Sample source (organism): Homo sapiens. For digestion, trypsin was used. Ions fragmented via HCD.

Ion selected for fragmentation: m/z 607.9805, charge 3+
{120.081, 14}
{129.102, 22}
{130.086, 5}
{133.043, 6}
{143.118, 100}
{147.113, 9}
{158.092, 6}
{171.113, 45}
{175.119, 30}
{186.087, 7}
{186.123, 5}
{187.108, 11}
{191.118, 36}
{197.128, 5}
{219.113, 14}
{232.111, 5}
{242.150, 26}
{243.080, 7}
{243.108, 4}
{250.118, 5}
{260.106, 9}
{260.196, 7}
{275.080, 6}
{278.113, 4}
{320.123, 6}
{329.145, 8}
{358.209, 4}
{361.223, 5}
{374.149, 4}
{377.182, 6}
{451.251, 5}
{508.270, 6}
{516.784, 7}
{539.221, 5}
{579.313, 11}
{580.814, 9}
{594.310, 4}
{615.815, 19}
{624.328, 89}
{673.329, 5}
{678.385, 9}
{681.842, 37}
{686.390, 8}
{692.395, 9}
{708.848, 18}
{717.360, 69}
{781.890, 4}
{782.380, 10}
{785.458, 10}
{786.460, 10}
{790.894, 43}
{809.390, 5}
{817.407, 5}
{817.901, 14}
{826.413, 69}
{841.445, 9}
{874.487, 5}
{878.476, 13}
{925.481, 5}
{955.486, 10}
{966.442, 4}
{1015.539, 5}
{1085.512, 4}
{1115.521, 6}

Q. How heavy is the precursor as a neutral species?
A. The calculation (m/z − 1.00728) × 3 returns 1820.920 Da.

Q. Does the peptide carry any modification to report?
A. Modifications to report: none.

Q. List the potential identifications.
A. GIAFADSGAHWQLHRR (very high, 99%)

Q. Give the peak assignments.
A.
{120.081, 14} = Imm-F
{129.102, 22} = ?
{130.086, 5} = ?
{133.043, 6} = ?
{143.118, 100} = a2
{147.113, 9} = ?
{158.092, 6} = y1-NH3
{171.113, 45} = b2
{175.119, 30} = y1
{186.087, 7} = ?
{186.123, 5} = ?
{187.108, 11} = ?
{191.118, 36} = internal-AF-CO
{197.128, 5} = ?
{219.113, 14} = internal-AF
{232.111, 5} = ?
{242.150, 26} = b3
{243.080, 7} = ?
{243.108, 4} = ?
{250.118, 5} = ?
{260.106, 9} = ?
{260.196, 7} = ?
{275.080, 6} = ?
{278.113, 4} = ?
{320.123, 6} = ?
{329.145, 8} = ?
{358.209, 4} = ?
{361.223, 5} = ?
{374.149, 4} = ?
{377.182, 6} = ?
{451.251, 5} = y3-NH3
{508.270, 6} = y7-NH3^2+
{516.784, 7} = y7^2+
{539.221, 5} = ?
{579.313, 11} = ?
{580.814, 9} = y9^2+
{594.310, 4} = ?
{615.815, 19} = y10-NH3^2+
{624.328, 89} = y10^2+
{673.329, 5} = y11-NH3^2+
{678.385, 9} = ?
{681.842, 37} = y11^2+
{686.390, 8} = ?
{692.395, 9} = y5-NH3
{708.848, 18} = y12-NH3^2+
{717.360, 69} = y12^2+
{781.890, 4} = y13-H2O^2+
{782.380, 10} = y13-NH3^2+
{785.458, 10} = ?
{786.460, 10} = ?
{790.894, 43} = y13^2+
{809.390, 5} = ?
{817.407, 5} = y14-H2O^2+
{817.901, 14} = y14-NH3^2+
{826.413, 69} = y14^2+
{841.445, 9} = ?
{874.487, 5} = ?
{878.476, 13} = y6-NH3
{925.481, 5} = ?
{955.486, 10} = ?
{966.442, 4} = ?
{1015.539, 5} = y7-NH3
{1085.512, 4} = ?
{1115.521, 6} = ?

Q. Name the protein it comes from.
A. Steroid 17-alpha-hydroxylase/17,20 lyase (CYP17A1, P05093), residues 111 to 126.

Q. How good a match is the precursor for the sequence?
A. The theoretical value, m/z 607.9800, yields a relative error of +0.8 ppm.